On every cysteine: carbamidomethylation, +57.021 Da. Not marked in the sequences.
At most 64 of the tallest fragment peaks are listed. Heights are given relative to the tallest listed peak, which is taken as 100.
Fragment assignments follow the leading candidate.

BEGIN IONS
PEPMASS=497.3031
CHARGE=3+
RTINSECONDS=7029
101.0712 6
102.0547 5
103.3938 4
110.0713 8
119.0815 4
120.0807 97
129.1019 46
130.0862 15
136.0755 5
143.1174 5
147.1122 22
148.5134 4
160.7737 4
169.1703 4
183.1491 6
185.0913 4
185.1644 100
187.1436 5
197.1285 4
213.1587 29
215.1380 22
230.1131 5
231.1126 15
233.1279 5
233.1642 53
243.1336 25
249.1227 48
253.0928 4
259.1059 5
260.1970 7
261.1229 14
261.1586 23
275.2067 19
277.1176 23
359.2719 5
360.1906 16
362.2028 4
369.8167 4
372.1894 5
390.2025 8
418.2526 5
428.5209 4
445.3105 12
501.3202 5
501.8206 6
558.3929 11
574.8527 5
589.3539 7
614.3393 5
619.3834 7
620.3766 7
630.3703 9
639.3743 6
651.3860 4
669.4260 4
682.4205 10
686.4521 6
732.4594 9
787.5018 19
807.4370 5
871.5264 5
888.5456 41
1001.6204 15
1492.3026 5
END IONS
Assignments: 101.0712 = imm(Q) | 102.0547 = imm(E) | 120.0807 = imm(F) | 129.1019 = y1-H2O | 130.0862 = y1-NH3 | 147.1122 = y1 | 185.1644 = a2 | 187.1436 = internal LT-CO | 197.1285 = internal LT-H2O | 213.1587 = b2 | 215.1380 = internal LT | 230.1131 = internal TQ | 233.1642 = internal FL-CO | 243.1336 = internal LE | 249.1227 = internal EF-CO | 259.1059 = internal EF-H2O | 261.1586 = internal FL | 275.2067 = y2 | 277.1176 = internal EF | 362.2028 = internal FLT | 372.1894 = internal LEF-H2O | 390.2025 = internal LEF | 445.3105 = y4 | 501.3202 = y9²⁺ | 501.8206 = y9²⁺ isotope | 558.3929 = y5 | 574.8527 = y10²⁺ | 630.3703 = y11-H2O²⁺ | 639.3743 = y11²⁺ | 669.4260 = y6-NH3 | 686.4521 = y6 | 787.5018 = y7 | 871.5264 = y8-NH3 | 888.5456 = y8
Potential peptides: {"VLEFLTTQLGLKK": "99%"}
Mods: none
Elemental formula: C70H120N16O19
Matched intensity: 78%
Bonds covered: 10 of 12
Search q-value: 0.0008
Protein: Translation initiation factor eIF1 (DASC09_053930, A0AAV5QVD0)
Precursor neutral mass: 1488.887 Da
Residues whose order the peaks leave open: V1-L2, G10-L11

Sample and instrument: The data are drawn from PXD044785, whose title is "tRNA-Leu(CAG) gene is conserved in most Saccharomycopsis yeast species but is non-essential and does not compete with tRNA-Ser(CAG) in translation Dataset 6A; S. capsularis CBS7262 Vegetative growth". The sample material stems from Saccharomycopsis capsularis. Sample conditions: strain: CBS7262; material: cells; time: vegetative growth, 3 days; medium: YPD agar. The protease here was trypsin. Spectra from Q Exactive, fragmentation method HCD.